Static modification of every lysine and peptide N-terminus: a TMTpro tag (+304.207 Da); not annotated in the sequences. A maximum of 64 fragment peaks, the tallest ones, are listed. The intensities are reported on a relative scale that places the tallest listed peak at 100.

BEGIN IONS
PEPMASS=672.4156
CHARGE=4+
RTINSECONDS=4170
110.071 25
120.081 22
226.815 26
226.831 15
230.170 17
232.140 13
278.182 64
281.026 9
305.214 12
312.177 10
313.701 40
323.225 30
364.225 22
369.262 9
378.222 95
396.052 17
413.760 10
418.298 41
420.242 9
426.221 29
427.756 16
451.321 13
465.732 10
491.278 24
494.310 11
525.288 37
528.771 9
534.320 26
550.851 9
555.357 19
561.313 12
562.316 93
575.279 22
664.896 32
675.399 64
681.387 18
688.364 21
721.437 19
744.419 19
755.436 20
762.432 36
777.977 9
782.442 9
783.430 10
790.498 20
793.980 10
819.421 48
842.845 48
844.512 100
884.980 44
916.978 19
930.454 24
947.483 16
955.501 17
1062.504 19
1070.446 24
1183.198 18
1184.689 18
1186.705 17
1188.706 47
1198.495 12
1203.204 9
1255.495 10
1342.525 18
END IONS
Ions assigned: tag ion (305.214), b1(2+) (369.262), y1 (451.321), b3(2+) (494.310), b4(2+) (550.851), b6(2+) (664.896), b7(2+) (721.437), b8(2+) (777.977), y4 (790.498), y11(2+) (793.980)
Assignment: KYSINNIIVSRPEIK
P(correct): 90%
Modifications: only the fixed ones
Chemical formula: C104[13C]21H211N25[15N]6O32
Mass error: -1.1 ppm

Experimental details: The protein sample was treated with trypsin for digestion. Which instrument? Orbitrap Fusion Lumos.